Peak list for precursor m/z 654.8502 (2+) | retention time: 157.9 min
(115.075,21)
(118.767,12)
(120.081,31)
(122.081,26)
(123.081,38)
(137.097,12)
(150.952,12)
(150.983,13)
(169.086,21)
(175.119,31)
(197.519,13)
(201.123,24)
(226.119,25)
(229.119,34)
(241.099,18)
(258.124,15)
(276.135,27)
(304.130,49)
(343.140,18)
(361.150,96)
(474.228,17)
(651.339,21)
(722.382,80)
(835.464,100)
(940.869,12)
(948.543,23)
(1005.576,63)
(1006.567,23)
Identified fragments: 175.12 y1 | 651.34 y5 | 722.38 y6 | 835.46 y7 | 948.54 y8 | 1005.58 y9 | 304.13 b2 | 361.15 b3 | 474.23 b4 | 343.14 b3-H2O | 276.14 a2 | 120.08 imm F
Sequence: [Acetyl]-NFGLIASFLER
Reliability: 85%
Calculated mass: 1307.6874 Da; Matched intensity: 63%; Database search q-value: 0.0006; Protein's organism: Mus musculus

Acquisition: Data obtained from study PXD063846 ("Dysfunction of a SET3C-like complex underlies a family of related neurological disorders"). The sample was taken from Mus musculus. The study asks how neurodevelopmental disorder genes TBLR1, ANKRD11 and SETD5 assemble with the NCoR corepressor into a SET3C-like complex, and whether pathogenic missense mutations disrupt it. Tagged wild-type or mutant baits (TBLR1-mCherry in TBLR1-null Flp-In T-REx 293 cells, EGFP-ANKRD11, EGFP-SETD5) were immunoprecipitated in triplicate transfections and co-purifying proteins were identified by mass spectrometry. Experimental condition: strain: Flp-In T-REx 293; material: cells; genotype: TBLR1 knockout; treatment: bait: wild-type TBLR1-mCherry. Cleaved with trypsin. Fragmented using HCD.